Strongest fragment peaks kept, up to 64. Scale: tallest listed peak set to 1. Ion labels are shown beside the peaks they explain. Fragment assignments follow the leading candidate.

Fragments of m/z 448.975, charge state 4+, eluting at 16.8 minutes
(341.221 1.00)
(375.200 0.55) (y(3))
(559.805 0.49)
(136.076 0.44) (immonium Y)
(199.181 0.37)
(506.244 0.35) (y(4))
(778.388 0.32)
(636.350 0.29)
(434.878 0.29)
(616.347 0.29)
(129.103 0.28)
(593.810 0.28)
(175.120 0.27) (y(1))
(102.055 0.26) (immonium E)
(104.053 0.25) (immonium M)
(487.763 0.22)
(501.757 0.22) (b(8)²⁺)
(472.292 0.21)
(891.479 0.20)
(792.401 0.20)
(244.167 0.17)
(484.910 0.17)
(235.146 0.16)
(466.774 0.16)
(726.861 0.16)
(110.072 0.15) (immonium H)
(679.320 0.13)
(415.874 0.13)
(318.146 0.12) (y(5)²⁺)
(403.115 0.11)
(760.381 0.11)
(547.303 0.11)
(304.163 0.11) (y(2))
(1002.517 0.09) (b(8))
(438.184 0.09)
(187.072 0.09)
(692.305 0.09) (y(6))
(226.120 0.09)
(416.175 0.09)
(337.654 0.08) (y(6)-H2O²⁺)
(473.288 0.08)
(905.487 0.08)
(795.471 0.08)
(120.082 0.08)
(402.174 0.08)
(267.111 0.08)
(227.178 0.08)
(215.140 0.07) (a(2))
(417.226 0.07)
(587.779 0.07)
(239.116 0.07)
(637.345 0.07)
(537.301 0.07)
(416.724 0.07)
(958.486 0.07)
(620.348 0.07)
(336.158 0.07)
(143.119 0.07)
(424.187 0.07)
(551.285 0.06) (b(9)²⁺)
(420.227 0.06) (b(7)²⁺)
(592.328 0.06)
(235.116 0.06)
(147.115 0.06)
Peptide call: LEKHPYAYVGEMAER
Estimated confidence: 99%
Not ruled out: none
Elemental formula: C80H121N21O24S
Theoretical neutral mass: 1791.8614 Da
Bonds covered: 8 of 14
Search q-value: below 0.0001
Protein's organism: Acididesulfobacillus acetoxydans
Observed mass: 1791.871 Da
Looks chimeric with: LLGEHGNALVPPK (3+, m/z 448.93): 147.115 [y(1)]; 227.178 [b(2)]; 244.167 [y(2)]; 341.221 [y(3)]; 792.401 [b(8)]; 795.471 [y(8)]; 905.487 [b(9)]

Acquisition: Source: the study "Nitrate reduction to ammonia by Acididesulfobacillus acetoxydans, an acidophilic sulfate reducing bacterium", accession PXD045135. Species: Acididesulfobacillus acetoxydans. Sample conditions: strain: DSM 29876; material: cells; medium: anoxic basal medium with glycerol and yeast extract; time: mid-exponential phase; treatment: nitrate as electron acceptor (20 mM nitrate). Digestion was done with trypsin. Setup: Orbitrap Exploris 480, HCD.